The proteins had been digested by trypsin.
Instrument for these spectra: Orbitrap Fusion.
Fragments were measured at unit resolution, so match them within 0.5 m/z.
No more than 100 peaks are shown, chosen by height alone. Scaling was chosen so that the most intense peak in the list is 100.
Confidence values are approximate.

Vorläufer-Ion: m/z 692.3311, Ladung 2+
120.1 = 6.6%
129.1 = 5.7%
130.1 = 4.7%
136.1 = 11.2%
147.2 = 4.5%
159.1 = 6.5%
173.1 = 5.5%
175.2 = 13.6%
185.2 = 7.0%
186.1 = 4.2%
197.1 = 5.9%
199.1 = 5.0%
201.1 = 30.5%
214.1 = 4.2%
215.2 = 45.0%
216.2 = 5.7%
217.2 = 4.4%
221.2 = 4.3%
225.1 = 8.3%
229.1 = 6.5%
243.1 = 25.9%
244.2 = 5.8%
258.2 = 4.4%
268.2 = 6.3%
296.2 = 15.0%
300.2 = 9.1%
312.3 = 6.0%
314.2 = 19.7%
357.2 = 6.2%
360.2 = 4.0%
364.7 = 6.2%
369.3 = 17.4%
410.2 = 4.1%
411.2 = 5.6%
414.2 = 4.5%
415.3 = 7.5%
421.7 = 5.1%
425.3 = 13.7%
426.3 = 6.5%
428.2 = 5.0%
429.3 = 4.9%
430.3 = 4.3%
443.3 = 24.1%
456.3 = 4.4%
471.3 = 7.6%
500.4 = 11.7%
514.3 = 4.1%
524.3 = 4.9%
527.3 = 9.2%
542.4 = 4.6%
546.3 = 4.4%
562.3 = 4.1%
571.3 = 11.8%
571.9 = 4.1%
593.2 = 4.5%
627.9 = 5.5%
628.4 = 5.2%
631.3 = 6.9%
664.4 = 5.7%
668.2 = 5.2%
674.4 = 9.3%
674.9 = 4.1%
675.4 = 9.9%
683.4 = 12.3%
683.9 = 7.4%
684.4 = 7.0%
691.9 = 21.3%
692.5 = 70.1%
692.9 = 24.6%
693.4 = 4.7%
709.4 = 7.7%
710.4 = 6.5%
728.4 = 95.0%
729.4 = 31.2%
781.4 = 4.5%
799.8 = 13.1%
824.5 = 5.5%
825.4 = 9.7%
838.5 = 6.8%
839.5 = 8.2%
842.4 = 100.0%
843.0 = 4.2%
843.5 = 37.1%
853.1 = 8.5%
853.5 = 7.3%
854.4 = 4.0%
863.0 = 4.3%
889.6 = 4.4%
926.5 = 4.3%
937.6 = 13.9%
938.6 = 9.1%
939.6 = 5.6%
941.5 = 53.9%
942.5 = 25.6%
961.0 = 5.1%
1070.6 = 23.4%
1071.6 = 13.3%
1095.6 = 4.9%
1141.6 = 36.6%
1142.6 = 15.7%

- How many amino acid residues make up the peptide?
  12 residues in total.

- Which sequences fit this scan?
  #1 ELAEVNPMMGHR (confidence 99%)

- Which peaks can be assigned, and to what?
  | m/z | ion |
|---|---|
| 175.2 | y1 |
| 215.2 | a2 |
| 225.1 | b2-18 |
| 243.1 | b2 |
| 296.2 | b3-18 |
| 312.3 | y2 |
| 314.2 | b3 |
| 364.7 | y6^2 |
| 369.3 | y3 |
| 415.3 | a4 |
| 421.7 | y7^2 |
| 425.3 | b4-18 |
| 443.3 | b4 |
| 471.3 | y8^2 |
| 500.4 | y4 |
| 514.3 | a5 |
| 524.3 | b5-18 |
| 542.4 | b5 |
| 571.3 | y10^2 |
| 627.9 | y11^2 |
| 631.3 | y5 |
| 683.4 | precursor-18^2 |
| 728.4 | y6 |
| 729.4 | y6 iso1 |
| 825.4 | y7-17 |
| 842.4 | y7 |
| 941.5 | y8 |
| 942.5 | y8 iso1 |
| 1070.6 | y9 |
| 1071.6 | y9 iso1 |
| 1141.6 | y10 |
| 1142.6 | y10 iso1 |

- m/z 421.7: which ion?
  The ion at m/z 421.7 is y7^2, corresponding to the last 7 residues (NPMMGHR), charge 2+.